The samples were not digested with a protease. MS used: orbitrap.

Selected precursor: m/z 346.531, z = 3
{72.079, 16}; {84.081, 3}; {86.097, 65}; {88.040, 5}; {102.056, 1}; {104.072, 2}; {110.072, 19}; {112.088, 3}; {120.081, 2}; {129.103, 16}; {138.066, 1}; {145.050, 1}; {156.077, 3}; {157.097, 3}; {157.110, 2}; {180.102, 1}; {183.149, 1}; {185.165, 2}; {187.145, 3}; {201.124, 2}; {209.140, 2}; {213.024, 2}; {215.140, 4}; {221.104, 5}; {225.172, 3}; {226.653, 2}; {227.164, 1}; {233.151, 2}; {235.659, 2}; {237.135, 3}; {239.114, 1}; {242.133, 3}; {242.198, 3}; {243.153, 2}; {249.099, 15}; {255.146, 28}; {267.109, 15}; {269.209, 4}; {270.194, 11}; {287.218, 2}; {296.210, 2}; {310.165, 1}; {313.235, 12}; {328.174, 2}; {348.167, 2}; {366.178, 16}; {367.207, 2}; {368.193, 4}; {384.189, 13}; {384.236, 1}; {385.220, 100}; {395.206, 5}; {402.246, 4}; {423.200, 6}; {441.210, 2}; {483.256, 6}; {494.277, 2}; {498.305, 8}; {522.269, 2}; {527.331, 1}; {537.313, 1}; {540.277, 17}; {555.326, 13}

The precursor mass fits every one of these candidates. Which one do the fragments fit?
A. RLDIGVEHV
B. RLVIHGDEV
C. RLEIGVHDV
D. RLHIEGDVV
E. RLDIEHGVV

Best fit: A

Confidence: almost certain, 99%
Fragment ions: 72.079 imm(V); 86.097 imm(L/I); 88.040 imm(D); 102.056 imm(E); 110.072 imm(H); 112.088 imm(R-NH3); 129.103 int. GV-CO; 157.097 int. GV; 237.135 y2-H2O; 239.114 int. EH-CO; 242.133 y4 2+; 242.198 a2; 249.099 int. EH-H2O; 255.146 y2; 267.109 int. EH; 270.194 b2; 366.178 y3-H2O; 367.207 b3-H2O; 368.193 b3-NH3; 384.189 y3; 385.220 b3; 423.200 int. GVEH; 483.256 y4; 498.305 b4; 522.269 y5-H2O; 527.331 a5; 537.313 b5-H2O; 540.277 y5; 555.326 b5